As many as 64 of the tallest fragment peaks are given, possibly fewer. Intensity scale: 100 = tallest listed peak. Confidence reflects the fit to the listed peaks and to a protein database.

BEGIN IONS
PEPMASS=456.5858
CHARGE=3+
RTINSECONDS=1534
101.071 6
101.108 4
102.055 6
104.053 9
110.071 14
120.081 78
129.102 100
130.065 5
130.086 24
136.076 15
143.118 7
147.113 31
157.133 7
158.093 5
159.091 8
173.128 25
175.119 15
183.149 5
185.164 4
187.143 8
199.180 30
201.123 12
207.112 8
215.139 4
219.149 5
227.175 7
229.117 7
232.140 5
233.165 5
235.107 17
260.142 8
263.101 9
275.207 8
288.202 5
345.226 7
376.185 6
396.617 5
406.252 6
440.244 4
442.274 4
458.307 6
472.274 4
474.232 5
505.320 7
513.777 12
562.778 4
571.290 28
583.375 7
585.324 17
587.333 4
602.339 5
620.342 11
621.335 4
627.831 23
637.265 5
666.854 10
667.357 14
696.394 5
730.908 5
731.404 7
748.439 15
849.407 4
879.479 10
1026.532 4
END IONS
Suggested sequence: ILDFMKDVMKK - confident
Precursor mass error: +0.2 ppm
Backbone bonds with an ion: 10 of 10
Protein: Integrin alpha-L (ITGAL, P20701)
Protein positions: 175-185
Taxon: Homo sapiens
Measured neutral mass: 1366.736 Da
Residues the ladder does not order: none
Fragment annotation: imm K (101.108); imm M (104.053); imm F (120.081); y1-H2O+ (129.102); y1-NH3+ (130.086); y1+ (147.113); a2+ (199.180); internal LD-CO (201.123); b2+ (227.175); internal LD (229.117); internal DF-CO (235.107); internal MK (260.142); internal DF (263.101); y2+ (275.207); internal LDF (376.185); y3+ (406.252); y7++ (440.244); y4+ (505.320); y8++ (513.777); y9-NH3++ (562.778); y9++ (571.290); y5-H2O+ (602.339); y5+ (620.342); y10++ (627.831); y6-NH3+ (731.404); y6+ (748.439); y7+ (879.479)

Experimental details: The sample is from Homo sapiens. The study asks which proteins human primary monocyte-derived macrophages secrete in extracellular vesicles during influenza A virus infection. Vesicles were isolated from macrophage culture supernatants and analysed by LC-MS/MS. Recorded for this sample: material: extracellular vesicles from monocyte-derived macrophages. Proteins were cut into peptides with trypsin. The data were collected using HCD fragmentation.